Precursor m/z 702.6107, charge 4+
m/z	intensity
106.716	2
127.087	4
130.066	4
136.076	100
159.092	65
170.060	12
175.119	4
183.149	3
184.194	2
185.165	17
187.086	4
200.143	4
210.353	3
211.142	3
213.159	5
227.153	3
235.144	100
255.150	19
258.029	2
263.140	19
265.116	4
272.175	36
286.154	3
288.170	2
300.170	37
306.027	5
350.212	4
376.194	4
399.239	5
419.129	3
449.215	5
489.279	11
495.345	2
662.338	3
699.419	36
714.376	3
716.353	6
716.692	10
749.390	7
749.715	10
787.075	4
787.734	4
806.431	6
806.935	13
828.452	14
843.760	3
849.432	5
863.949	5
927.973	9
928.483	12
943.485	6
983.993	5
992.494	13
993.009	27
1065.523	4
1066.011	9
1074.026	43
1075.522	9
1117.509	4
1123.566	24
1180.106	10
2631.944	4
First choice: YVWLVYEQDRPLKC[+71.0371]DEPILSNR
Conf.: high, 85%
Modified residues: propionamide on C14
Monoisotopic mass: 2806.4112 Da
Error: +0.9 ppm
Explained intensity: 78%
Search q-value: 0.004
Protein: Phosphatidylethanolamine-binding protein 1 (PEBP1, P30086)
Protein positions: 120-141
Observed mass: 2806.414 Da
Order not fixed by the main ion series: Y1-V2, R10-K13, P17-I18, S20-N21
Ion assignments:
106.716	2	unassigned
127.087	4	unassigned
130.066	4	unassigned
136.076	100	immonium Y
159.092	65	immonium W
170.060	12	unassigned
175.119	4	y1
183.149	3	int PL-28
184.194	2	unassigned
185.165	17	int LV-28
187.086	4	unassigned
200.143	4	unassigned
210.353	3	unassigned
211.142	3	int PL
213.159	5	int LV
227.153	3	unassigned
235.144	100	a2
255.150	19	unassigned
258.029	2	unassigned
263.140	19	b2
265.116	4	unassigned
272.175	36	int WL-28
286.154	3	int VW
288.170	2	unassigned
300.170	37	int WL
306.027	5	unassigned
350.212	4	y6^2
376.194	4	y3
399.239	5	int VWL
419.129	3	unassigned
449.215	5	b3
489.279	11	y4
495.345	2	unassigned
662.338	3	unassigned
699.419	36	y6
714.376	3	unassigned
716.353	6	y17^3
716.692	10	y17^3+i
749.390	7	y18^3
749.715	10	unassigned
787.075	4	y19^3
787.734	4	unassigned
806.431	6	y13^2
806.935	13	unassigned
828.452	14	y7
843.760	3	unassigned
849.432	5	unassigned
863.949	5	y14^2
927.973	9	y15^2
928.483	12	unassigned
943.485	6	y8
983.993	5	y16-17^2
992.494	13	y16^2
993.009	27	unassigned
1065.523	4	y17-17^2
1066.011	9	unassigned
1074.026	43	y17^2
1075.522	9	unassigned
1117.509	4	y9
1123.566	24	y18^2
1180.106	10	y19^2
2631.944	4	unassigned

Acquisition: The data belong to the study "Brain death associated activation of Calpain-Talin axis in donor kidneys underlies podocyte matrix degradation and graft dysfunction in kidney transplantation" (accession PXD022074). Organism of origin: Homo sapiens. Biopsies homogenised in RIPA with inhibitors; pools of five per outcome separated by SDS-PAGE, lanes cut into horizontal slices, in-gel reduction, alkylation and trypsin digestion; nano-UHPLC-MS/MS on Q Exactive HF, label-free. The sample: run type: fraction series; material: kidney cortex biopsy, pooled; fraction: gel slice 20. Protein cleavage by trypsin. The measurements were made on Q Exactive HF.